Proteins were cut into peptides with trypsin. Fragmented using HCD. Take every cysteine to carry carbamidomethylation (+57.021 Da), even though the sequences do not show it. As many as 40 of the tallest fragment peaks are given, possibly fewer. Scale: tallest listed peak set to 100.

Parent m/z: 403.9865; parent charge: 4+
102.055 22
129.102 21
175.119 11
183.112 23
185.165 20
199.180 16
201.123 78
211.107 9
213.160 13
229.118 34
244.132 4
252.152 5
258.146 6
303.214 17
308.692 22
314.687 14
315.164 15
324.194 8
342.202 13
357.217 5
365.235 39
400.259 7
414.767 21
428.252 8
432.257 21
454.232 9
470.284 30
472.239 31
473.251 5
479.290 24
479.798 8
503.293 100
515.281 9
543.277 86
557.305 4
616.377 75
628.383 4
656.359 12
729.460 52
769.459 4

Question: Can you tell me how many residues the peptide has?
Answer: Residues: 14.

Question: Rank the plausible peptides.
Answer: DLKDAIEVLIAEKR, 99%

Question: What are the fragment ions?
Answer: {"y4": 503.293, "b5": 543.277, "a2": 201.123, "y5": 616.377, "y6": 729.460, "y6++": 365.235, "b2": 229.118, "b4": 472.239, "y8-H2O++": 470.284, "y8++": 479.290, "Imm-E": 102.055, "y5++": 308.692, "y7++": 414.767, "y3": 432.257, "VL-CO internal": 185.165, "y2": 303.214, "KDA internal": 315.164, "VL internal": 213.160, "IEV internal": 342.202, "b6": 656.359, "y1": 175.119, "a5": 515.281, "b2-H2O": 211.107, "b4-H2O": 454.232, "LKDA internal": 428.252, "IEV-H2O internal": 324.194, "EK internal": 258.146, "b3": 357.217, "y4++": 252.152}

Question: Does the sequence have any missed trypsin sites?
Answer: 2 missed: after K3 and K13.